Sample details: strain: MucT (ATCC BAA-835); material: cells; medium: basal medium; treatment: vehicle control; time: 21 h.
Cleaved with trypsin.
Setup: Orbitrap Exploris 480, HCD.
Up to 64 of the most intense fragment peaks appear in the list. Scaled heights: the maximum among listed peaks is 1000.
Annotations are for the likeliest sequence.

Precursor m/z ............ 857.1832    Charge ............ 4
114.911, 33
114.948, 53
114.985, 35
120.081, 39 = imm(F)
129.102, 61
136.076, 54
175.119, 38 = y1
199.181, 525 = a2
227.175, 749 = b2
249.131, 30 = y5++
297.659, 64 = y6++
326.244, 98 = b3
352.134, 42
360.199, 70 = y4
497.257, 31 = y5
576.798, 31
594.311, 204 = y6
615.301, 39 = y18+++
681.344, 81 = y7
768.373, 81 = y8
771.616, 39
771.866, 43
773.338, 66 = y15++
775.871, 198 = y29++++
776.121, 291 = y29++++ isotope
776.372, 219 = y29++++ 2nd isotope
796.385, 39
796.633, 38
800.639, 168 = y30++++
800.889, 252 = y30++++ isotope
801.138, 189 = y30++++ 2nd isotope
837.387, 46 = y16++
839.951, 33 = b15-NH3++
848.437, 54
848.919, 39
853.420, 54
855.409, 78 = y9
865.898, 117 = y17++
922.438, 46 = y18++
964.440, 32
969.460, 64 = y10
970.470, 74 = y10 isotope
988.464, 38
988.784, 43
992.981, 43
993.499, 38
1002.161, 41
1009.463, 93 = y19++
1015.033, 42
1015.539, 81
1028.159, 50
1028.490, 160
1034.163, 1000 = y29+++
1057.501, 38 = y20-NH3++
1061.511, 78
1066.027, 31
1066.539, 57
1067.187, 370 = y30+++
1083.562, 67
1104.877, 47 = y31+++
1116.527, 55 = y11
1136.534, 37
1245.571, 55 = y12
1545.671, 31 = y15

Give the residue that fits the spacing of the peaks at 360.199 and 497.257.
Here the gap is 137.058, a match for histidine (H) with its residue mass of 137.059.

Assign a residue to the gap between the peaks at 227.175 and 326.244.
Observed 99.069, residue mass 99.068, matched to valine (V).

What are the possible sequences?
LIVPLNMRDGSVIC[Propionamide]IGKGNEEFNSSSPHGAGR - highly likely, 90%